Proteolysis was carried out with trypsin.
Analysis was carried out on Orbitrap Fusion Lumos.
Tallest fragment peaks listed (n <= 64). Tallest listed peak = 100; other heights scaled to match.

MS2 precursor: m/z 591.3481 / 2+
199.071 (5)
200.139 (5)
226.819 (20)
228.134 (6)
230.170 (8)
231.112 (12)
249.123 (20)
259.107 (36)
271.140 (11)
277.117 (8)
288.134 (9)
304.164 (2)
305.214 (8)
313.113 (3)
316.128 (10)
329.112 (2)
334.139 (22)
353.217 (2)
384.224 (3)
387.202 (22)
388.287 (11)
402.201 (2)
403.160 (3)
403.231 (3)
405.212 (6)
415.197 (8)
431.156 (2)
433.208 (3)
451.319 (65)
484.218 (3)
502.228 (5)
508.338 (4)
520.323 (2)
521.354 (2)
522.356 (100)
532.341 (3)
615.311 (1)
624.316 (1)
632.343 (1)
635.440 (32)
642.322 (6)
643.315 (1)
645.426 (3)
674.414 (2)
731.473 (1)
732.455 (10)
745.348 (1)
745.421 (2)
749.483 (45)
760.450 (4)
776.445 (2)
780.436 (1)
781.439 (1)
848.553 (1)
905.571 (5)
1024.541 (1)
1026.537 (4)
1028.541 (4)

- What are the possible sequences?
  EFGVNLAK[TMTpro] (99%)

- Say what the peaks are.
  522.356 -> y2 | 451.319 -> y1 | 749.483 -> y4 | 259.107 -> b2-H2O | 635.440 -> y3 | 334.139 -> b3 | 249.123 -> a2 | 271.140 -> int. GVN | 732.455 -> y4-NH3 | 316.128 -> b3-H2O | 305.214 -> intact tag | 415.197 -> b4-H2O | 277.117 -> b2 | 405.212 -> a4 | 228.134 -> int. NL | 642.322 -> b6-H2O | 905.571 -> y6 | 200.139 -> int. NL-CO | 384.224 -> int. GVNL | 433.208 -> b4 | 304.164 -> int. FGV | 848.553 -> y5 | 731.473 -> y4-H2O

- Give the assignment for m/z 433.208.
  Identity of m/z 433.208: b4 - the first 4 residues (EFGV), charge 1+.

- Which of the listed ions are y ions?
  y1, y2, y3, y4, y5 and y6.

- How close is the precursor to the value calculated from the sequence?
  Calculation gives m/z 591.3461, hence an error of +3.4 ppm.

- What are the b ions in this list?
  b2, b3 and b4.